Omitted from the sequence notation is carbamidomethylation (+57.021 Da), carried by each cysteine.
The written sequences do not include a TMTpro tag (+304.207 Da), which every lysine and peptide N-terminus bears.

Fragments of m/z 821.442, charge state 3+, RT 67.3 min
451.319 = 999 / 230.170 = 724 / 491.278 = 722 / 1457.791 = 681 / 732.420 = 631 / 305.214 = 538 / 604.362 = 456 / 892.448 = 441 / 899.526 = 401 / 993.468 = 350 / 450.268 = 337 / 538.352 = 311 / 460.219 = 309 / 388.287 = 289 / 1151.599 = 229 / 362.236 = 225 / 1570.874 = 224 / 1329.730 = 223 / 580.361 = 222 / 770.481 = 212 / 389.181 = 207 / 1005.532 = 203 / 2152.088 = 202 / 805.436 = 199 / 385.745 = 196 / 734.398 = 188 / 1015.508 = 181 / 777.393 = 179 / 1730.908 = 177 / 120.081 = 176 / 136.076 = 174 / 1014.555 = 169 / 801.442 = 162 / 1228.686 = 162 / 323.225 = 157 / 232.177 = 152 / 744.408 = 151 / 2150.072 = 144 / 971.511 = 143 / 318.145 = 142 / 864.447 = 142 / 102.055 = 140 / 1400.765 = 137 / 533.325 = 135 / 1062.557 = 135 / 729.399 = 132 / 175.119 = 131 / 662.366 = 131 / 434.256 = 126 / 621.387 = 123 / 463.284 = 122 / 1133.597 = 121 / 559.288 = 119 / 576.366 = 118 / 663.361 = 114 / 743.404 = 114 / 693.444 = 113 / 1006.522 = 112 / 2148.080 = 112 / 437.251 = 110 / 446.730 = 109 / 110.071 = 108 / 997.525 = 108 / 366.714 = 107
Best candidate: GELQCIGATTLDEYRK (toss-up, 50%); GELQCIGATTIDEYRK (toss-up, 50%)
Annotated peaks (top candidate):
451.32: y1+
491.28: b2+
1457.79: y10+
732.42: b4+
305.21: intact tag
604.36: b3+
892.45: b5+
899.53: y4+
450.27: y4++
362.24: b1+
1570.87: y11+
1329.73: y8+
770.48: y3+
1005.53: b6+
385.75: y3++
1730.91: y12+
136.08: imm Y
1014.56: y5+
1228.69: y7+
102.06: imm E
1400.77: y9+
1062.56: b7+
729.40: y10++
463.28: a2+
1133.60: b8+
576.37: a3+
997.53: y5-NH3+

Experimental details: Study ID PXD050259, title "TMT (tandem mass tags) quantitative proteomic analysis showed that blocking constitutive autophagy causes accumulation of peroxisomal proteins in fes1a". Organism(s): Arabidopsis thaliana. Sample details: material: seedlings; medium: MS solid medium. Enzyme: trypsin. Spectra from Q Exactive HF, fragmentation method HCD.